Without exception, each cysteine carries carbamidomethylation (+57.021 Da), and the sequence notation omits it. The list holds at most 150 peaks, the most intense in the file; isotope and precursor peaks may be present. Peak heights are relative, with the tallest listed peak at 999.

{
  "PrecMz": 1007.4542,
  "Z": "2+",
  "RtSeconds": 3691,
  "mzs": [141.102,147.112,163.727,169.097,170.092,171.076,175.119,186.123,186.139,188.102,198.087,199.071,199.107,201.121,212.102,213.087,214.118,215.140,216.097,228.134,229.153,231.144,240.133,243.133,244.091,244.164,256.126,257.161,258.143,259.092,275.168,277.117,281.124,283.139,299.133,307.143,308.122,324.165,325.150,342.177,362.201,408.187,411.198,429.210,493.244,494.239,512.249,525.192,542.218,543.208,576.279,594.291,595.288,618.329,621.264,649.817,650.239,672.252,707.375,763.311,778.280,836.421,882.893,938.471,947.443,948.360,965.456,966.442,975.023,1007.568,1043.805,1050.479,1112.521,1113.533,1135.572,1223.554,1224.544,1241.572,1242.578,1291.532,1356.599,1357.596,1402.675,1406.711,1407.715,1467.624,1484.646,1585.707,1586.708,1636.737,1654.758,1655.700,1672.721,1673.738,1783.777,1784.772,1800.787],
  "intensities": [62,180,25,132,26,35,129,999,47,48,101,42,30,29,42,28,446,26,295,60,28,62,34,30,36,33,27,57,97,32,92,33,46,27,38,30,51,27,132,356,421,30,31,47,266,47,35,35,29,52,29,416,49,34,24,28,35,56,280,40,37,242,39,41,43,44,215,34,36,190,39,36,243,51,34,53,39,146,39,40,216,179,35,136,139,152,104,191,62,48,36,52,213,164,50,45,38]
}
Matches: {"NVQSTQDEFEELTMSQK": 0.99}
Modifications: none
Theoretical neutral mass: 2012.8997 Da
Precursor mass error: -2.9 ppm
Matched intensity: 74%
Observed mass: 2012.894 Da
Peak labels: 186.123 a2, 214.118 b2, 362.201 y3, 594.291 y5, 342.177 b3, 216.097 int(QS), 707.375 y6, 493.244 y4, 1112.521 y9, 836.421 y7, 1356.599 y11, 965.456 y8, 1672.721 y14, 1585.707 y13, 147.112 y1, 1357.596 y11 isotope, 1673.738 y14 isotope, 1467.624 y12-NH3, 1241.572 y10, 325.150 b3-NH3, 1484.646 y12, 198.087 int(QS-H2O), 258.143 y2-NH3, 275.168 y2, 1586.708 y13 isotope, 228.134 int(VQ), 257.161 y2-H2O, 1223.554 y10-H2O, 1655.700 y14-NH3, 1113.533 y9 isotope, 1783.777 y15-NH3, 188.102 int(QS-CO), 429.210 b4, 1784.772 y15-NH3 isotope, 947.443 y8-H2O, 1242.578 y10 isotope, 1800.787 y15, 244.091 int(QD), 512.249 b5-H2O, 277.117 int(EF), 259.092 int(EE), 411.198 b4-H2O, 243.133 int(EL), 576.279 y5-H2O, 324.165 b3-H2O, 215.140 int(LT)

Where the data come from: Material from Homo sapiens was analysed. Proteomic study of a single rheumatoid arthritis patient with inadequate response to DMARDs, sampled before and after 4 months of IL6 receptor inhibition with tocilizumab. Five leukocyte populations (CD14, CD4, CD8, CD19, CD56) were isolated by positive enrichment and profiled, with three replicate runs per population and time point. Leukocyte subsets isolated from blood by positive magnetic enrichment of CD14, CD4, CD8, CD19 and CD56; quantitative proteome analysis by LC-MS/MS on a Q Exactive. Fragmentation was carried out by HCD.